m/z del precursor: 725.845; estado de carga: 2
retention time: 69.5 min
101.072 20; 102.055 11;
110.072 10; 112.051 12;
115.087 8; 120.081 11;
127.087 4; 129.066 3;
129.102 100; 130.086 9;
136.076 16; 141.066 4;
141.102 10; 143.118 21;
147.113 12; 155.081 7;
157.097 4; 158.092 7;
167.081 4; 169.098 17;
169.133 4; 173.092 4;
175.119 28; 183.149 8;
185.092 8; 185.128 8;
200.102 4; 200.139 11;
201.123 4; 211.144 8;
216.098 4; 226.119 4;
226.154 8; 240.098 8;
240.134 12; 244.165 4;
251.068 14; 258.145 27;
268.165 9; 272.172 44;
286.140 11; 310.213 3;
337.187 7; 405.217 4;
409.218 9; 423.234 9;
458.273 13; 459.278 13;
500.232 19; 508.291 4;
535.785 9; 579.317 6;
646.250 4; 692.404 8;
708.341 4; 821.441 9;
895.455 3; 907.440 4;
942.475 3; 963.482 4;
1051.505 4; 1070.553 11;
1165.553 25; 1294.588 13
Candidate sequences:
  (+57.02)-VENDDELAVAYR (0.85)
  something else (0.15)
PTMs: carbamidomethylation on the N-terminus
Molecular formula: C61H95N17O24
Calculated mass: 1449.6736 Da
Intensity explained: 38%
Cleavages seen: 7 of 11
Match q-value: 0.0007
Source protein: Ubiquitin-like domain-containing protein (D9Q98_001628, A0A9D4TUX8)
Residues: 62-73
Measured neutral mass: 1449.675 Da
Peak identities: 175.119 is y1; 409.218 is y3; 508.291 is y4; 692.404 is y6; 1051.505 is y9; 1165.553 is y10; 1294.588 is y11; 157.097 is b1; 286.140 is b2; 158.092 is y1-NH3; 129.102 is a1; 258.145 is a2; 102.055 is imm. E; 136.076 is imm. Y

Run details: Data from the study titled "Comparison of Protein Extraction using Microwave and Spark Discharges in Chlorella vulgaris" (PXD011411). Taxon: Chlorella vulgaris. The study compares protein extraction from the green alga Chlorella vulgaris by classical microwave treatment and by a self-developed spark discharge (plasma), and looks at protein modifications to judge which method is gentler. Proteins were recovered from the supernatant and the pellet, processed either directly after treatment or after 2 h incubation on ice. The sample: material: whole cells; treatment: spark discharge; extract: pellet; time: directly processed. The digestion used trypsin. Fragmentation was carried out by HCD, with Q Exactive as the instrument.